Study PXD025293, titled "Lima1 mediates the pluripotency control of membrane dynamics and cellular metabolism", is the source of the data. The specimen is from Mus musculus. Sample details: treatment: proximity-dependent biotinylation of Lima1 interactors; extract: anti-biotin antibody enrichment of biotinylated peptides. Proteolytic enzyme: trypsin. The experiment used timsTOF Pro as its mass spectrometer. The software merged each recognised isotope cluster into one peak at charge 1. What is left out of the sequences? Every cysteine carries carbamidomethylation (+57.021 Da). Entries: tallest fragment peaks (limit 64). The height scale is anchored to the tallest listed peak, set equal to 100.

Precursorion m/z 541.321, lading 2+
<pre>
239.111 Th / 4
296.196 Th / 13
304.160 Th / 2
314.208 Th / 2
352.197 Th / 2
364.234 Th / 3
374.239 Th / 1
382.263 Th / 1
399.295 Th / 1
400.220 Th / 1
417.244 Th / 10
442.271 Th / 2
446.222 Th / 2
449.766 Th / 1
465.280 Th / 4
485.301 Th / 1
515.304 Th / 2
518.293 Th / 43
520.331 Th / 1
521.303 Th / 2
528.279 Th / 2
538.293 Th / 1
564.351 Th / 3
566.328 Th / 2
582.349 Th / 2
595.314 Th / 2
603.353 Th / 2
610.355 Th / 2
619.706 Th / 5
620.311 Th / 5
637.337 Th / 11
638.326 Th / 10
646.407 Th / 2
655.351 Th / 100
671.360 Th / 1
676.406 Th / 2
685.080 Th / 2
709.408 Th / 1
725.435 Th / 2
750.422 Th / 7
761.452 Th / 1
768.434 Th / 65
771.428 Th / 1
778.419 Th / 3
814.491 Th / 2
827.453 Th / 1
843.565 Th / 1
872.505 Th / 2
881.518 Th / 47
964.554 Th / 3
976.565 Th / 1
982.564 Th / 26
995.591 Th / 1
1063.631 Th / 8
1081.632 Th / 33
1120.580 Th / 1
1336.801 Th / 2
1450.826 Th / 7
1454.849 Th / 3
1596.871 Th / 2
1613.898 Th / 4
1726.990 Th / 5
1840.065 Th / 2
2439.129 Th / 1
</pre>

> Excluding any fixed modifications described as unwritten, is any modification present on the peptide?
Negative.

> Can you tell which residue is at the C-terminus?
Arginine [R].

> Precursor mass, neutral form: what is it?
1080.627 Da, which is the difference m/z − 1.00728 multiplied by 2.

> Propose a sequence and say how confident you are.
VTLLHTLER
Confidence in the match: confident, 99%
Not ruled out: -

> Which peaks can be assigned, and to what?
304.160 is y2, 417.244 is y3, 518.293 is y4, 655.351 is y5, 768.434 is y6, 881.518 is y7, 982.564 is y8, 314.208 is b3, 564.351 is b5, 400.220 is y3-NH3, 637.337 is y5-H2O, 638.326 is y5-NH3, 750.422 is y6-H2O, 964.554 is y8-H2O, 296.196 is b3-H2O, 1081.632 is parent, 239.111 is internal HT, 352.197 is internal LHT, 364.234 is internal LLH, 465.280 is internal TLLH

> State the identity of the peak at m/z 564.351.
m/z 564.351 represents b5, namely the first 5 residues (VTLLH), charge 1+.

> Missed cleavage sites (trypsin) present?
Zero.

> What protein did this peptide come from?
Acetyl-CoA acetyltransferase, cytosolic (Acat2, Q8CAY6), residues 364 to 372 (shared; other genes: 1).